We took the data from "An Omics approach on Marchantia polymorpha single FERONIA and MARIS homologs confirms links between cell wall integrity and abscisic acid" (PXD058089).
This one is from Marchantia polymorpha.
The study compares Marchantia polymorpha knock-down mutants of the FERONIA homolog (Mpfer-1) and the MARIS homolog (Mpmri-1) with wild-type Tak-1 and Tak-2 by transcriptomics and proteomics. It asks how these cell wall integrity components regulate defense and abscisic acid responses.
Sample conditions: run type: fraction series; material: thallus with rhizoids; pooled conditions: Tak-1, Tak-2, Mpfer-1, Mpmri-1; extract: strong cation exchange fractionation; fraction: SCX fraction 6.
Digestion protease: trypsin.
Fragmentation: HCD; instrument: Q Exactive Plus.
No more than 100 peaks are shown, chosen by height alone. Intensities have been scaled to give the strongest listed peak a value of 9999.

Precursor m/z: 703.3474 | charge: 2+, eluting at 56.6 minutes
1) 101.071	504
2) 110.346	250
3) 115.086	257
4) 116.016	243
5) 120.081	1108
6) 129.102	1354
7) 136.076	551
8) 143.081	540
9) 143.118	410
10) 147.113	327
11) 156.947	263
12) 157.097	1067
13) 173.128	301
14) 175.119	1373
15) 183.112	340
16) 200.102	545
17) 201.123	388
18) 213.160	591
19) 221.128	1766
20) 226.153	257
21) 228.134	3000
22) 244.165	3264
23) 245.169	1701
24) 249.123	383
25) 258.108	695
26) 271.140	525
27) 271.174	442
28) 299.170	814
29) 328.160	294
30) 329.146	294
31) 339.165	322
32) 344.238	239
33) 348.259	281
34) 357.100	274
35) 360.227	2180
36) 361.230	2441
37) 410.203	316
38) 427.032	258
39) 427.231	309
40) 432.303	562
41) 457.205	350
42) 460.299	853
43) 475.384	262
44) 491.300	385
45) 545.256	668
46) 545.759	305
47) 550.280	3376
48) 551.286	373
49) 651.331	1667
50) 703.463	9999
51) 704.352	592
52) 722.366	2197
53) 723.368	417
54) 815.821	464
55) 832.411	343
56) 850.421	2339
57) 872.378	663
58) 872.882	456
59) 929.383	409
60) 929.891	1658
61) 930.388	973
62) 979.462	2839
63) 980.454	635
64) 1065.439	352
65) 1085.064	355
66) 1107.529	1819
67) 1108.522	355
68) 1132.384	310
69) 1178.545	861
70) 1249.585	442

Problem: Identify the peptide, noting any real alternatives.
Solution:
- GVAAQEQATPFMR [0.99]

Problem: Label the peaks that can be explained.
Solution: y1 at 175.119; y4 at 550.280; y5 at 651.331; y6 at 722.366; y7 at 850.421; y8 at 979.462; y9 at 1107.529; y10 at 1178.545; y11 at 1249.585; b2 at 157.097; b3 at 228.134; b4 at 299.170; b5 at 427.231; y7-H2O at 832.411; y9-H2O++ at 545.256; b5-NH3 at 410.203; a2 at 129.102; a4 at 271.174; internal AA-CO at 115.086; internal AA at 143.081; internal AQ at 200.102; internal QE at 258.108; internal AAQ at 271.140; internal AQE at 329.146; internal AQEQ at 457.205; imm Q at 101.071; imm F at 120.081; y9-H2O++ iso1 at 545.759; y4 iso1 at 551.286; y6 iso1 at 723.368

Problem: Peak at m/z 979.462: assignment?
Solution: m/z 979.462 is labelled y8, which refers to the last 8 residues (EQATPFMR), charge 1+.